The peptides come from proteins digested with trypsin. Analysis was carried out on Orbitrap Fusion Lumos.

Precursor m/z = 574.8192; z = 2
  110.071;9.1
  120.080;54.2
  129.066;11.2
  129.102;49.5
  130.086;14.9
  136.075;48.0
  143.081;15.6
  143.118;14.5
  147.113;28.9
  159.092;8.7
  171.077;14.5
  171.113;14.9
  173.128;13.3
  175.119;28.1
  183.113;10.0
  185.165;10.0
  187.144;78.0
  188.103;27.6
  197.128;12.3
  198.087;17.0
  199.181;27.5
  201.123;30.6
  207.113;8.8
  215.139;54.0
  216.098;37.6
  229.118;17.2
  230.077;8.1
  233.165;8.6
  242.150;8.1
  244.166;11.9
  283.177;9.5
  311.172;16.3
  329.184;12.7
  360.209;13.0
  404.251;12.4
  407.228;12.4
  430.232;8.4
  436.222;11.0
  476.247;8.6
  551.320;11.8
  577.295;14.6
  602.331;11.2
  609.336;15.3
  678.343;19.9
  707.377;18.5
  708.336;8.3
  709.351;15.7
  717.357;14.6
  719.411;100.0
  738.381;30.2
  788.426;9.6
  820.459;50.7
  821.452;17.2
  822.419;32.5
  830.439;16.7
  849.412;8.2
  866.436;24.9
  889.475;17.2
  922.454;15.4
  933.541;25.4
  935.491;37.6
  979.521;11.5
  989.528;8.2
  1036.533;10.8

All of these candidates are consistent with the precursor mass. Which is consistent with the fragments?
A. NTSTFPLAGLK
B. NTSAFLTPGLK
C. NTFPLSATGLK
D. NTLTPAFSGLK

The answer is D, NTLTPAFSGLK.

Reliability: very high, 99%
Annotation:
y7 719.411
Imm-F 120.080
y8 820.459
y1-H2O 129.102
b2 216.098
y1 147.113
a2 188.103
y9 933.541
b2-H2O 198.087
b3-H2O 311.172
y1-NH3 130.086
y7^2 360.209
b3 329.184
y4 404.251
y5 551.320
b4 430.232